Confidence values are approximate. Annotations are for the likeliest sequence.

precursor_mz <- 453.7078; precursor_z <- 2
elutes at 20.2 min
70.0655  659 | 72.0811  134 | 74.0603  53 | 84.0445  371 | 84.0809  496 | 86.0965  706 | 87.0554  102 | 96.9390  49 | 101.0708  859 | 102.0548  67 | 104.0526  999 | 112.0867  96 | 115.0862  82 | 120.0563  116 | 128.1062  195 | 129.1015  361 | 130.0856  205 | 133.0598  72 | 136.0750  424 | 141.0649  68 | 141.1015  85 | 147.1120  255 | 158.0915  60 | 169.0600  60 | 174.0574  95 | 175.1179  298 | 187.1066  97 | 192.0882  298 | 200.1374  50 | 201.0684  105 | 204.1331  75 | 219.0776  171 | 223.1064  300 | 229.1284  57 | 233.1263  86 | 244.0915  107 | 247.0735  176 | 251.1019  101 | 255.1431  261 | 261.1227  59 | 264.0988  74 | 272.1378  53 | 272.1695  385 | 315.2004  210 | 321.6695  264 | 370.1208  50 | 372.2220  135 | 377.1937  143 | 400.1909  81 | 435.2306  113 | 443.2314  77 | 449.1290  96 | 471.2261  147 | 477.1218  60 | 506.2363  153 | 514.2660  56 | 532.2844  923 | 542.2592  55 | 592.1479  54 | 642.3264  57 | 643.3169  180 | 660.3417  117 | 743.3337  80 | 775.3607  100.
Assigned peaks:
  175.1179 y1 +R
  272.1695 y2 +P
  435.2306 y3 +Y
  532.2844 y4 +P
  660.3417 y5 +Q
  775.3607 y6 +D
  247.0735 b2 +MD
  158.0915 y1-NH3
  255.1431 y2-NH3
  643.3169 y5-NH3
  219.0776 a2
  70.0655 immonium P
  84.0445 immonium Q-NH3
  101.0708 immonium Q
  104.0526 immonium M
  112.0867 immonium R-NH3
  136.0750 immonium Y
Rank 1: MDQPYPR (0.99)
PTMs: none
Monoisotopic mass: 905.4065 Da
Precursor mass error: -6.1 ppm
Intensity explained: 49%
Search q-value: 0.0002
From protein: DUF5069 domain-containing protein (NITMOv2_3723, A0A0K2GGM7)
Protein positions: 1-7
Apparently also in the isolation window: RDQAASNLEMAR, charge 3, m/z 454.55; its peaks: y3 377.1937, b3 400.1909, b4 471.2261, y4 506.2363, b7 743.3337

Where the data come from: The sample was taken from Nitrospira moscoviensis. Conditions of this sample: run type: fraction series; strain: M-1; genome: NZ_CP011801.1; material: cells; medium: NOB mineral salts medium with nitrite; setting: membrane bioreactor, steady state; extract: soluble protein fraction, high pH reversed-phase fractionated; fraction: high pH fraction 2. Protein cleavage by trypsin. The data come from Q Exactive.